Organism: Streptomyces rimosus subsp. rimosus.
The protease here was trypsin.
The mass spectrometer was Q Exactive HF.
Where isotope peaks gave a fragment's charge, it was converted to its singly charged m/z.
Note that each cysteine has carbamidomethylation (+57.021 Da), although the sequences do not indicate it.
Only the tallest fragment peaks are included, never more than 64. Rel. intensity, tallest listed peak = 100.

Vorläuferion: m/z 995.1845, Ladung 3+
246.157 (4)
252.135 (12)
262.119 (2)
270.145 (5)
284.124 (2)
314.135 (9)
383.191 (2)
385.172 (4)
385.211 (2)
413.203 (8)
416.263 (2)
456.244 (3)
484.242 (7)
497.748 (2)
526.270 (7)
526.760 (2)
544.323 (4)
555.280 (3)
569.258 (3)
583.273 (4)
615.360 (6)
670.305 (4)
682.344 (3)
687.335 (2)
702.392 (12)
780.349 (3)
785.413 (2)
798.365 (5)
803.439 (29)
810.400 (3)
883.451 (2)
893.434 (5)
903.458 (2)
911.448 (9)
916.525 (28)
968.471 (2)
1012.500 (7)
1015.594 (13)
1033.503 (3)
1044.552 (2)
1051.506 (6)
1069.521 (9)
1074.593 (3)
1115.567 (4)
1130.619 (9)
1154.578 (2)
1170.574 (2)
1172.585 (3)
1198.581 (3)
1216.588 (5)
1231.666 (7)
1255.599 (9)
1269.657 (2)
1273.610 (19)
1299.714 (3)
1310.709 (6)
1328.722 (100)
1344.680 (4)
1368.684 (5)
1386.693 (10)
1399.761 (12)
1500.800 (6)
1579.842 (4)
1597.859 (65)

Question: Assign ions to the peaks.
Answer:
246.157  y2
252.135  int. PTA-H2O
262.119  int. GFG
270.145  int. PTA
284.124  int. PDA
314.135  b3
383.191  int. PDAV
385.172  b4
413.203  int. PTDV
416.263  y4
456.244  a5
484.242  b5
544.323  y5
555.280  b6
569.258  int. PDAVAD
583.273  int. PTAPTD
615.360  y6
670.305  b7
702.392  y7
780.349  b8-H2O
798.365  b8
803.439  y8
883.451  a9
893.434  b9-H2O
911.448  b9
916.525  y9
1012.500  b10
1015.594  y10
1051.506  b11-H2O
1069.521  b11
1130.619  y11
1198.581  b12-H2O
1216.588  b12
1231.666  y12
1255.599  b13-H2O
1273.610  b13
1310.709  y13-H2O
1328.722  y13
1368.684  b14-H2O
1386.693  b14
1399.761  y14
1500.800  y15
1579.842  y16-H2O
1597.859  y16

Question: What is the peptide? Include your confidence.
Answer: TPDAVADQLTGFGLPTAPTDVITSAQAVAR
Certainty: 99%
Also possible: n/a

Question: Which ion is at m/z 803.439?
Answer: The identity of the m/z 803.439 peak is y8: the last 8 residues (TSAQAVAR), charge 1+.

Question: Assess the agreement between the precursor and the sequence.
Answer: The calculated m/z equals 995.1839; accordingly, the error equals +0.6 ppm.